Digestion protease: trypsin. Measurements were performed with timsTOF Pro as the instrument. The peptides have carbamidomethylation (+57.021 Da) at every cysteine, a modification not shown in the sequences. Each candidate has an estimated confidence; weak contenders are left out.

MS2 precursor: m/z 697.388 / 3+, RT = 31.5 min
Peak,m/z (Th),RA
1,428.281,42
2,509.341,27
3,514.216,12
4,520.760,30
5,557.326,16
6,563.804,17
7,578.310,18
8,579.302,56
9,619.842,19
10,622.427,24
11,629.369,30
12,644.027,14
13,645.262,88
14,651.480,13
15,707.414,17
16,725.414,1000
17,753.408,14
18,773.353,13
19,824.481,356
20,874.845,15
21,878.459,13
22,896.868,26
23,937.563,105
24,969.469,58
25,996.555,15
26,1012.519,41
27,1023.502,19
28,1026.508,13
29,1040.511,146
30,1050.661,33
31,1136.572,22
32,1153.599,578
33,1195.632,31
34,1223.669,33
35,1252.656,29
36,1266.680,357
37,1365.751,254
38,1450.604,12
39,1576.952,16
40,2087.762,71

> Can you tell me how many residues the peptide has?
Residues: 20.

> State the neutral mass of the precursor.
Neutral mass: 2089.142 Da; formula: (m/z − 1.00728) × 3.

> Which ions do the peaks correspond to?
- 428.281: y4
- 557.326: y5
- 725.414: y7
- 824.481: y8
- 937.563: y9
- 1050.661: y10
- 1576.952: y15
- 514.216: b5
- 645.262: b6
- 773.353: b7
- 969.469: b9
- 1040.511: b10
- 520.760: b10(2+)
- 1153.599: b11
- 1266.680: b12
- 1365.751: b13
- 707.414: y7-H2O
- 1023.502: b10-NH3
- 1136.572: b11-NH3
- 1012.519: a10

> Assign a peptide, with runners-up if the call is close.
AAQDQMKPVAIIVPAEPALK
Posterior probability: 0.99